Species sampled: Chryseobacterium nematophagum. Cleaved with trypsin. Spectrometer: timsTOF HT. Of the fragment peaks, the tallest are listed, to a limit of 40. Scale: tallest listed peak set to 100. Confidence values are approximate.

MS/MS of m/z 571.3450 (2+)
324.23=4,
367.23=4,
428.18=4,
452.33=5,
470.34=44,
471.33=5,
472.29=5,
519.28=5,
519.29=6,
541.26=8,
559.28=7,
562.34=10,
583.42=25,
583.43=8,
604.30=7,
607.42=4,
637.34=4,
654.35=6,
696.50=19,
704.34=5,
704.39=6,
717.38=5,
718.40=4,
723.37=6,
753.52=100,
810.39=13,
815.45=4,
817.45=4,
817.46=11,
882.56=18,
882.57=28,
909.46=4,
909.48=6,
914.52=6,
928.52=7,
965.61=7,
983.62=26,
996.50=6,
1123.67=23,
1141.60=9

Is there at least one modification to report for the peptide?
No, nothing to report.

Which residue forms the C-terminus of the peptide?
Lysine [K].

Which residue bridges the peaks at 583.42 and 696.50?
The two peaks differ by 113.08; this matches leucine or isoleucine (L/I), residue mass 113.08.

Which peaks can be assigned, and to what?
324.23: int. IIP
428.18: b5-H2O
452.33: y4-H2O
470.34: y4
541.26: b6-H2O
559.28: b6
562.34: precursor-H2O++
583.42: y5
654.35: b7-H2O
696.50: y6
753.52: y7
882.57: y8
965.61: y9-H2O
983.62: y9

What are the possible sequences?
- SATEGIIPLLK 0.99

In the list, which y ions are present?
y4, y5, y6, y7, y8 and y9.

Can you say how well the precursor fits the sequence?
The calculated m/z equals 571.3450; accordingly, the error equals 0.0 ppm.

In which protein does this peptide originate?
UDP-N-acetyl-D-mannosamine dehydrogenase (D1632_06580, A0A3M7LB86), residues 99 to 109.

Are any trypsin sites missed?
Count: 0.